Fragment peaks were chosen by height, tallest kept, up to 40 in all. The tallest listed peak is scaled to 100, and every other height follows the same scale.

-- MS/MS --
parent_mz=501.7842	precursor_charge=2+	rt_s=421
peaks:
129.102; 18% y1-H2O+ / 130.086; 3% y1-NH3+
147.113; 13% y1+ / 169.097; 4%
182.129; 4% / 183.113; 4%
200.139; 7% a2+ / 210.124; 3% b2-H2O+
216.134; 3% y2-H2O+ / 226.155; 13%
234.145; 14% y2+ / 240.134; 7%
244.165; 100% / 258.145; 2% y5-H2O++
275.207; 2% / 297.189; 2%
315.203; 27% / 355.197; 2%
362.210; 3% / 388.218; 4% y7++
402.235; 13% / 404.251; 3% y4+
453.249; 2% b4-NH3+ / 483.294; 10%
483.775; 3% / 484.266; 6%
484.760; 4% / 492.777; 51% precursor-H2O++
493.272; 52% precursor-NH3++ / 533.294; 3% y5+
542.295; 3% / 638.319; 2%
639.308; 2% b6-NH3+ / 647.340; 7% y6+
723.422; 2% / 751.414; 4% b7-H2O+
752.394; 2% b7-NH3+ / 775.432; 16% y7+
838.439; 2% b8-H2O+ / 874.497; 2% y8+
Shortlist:
1) QVKNEGISK (prob. 0.99)
PTMs: none
Calculated mass: 1001.5506 Da
Precursor error: +3.3 ppm
Explained intensity: 50%
Bond coverage: 7 of 8
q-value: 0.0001
Protein: Elongation factor G (fusA, B2UMU2)
Residues: 81-89
Organism: Akkermansia muciniphila
Residues the ladder does not order: G6-I7

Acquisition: This sample is of Akkermansia muciniphila ATCC BAA-835 origin. Recorded for this sample: strain: MucT (ATCC BAA-835); material: cells; medium: basal medium; treatment: vehicle control; time: 12 h. Protease used: trypsin. Acquisition: HCD on Orbitrap Exploris 480.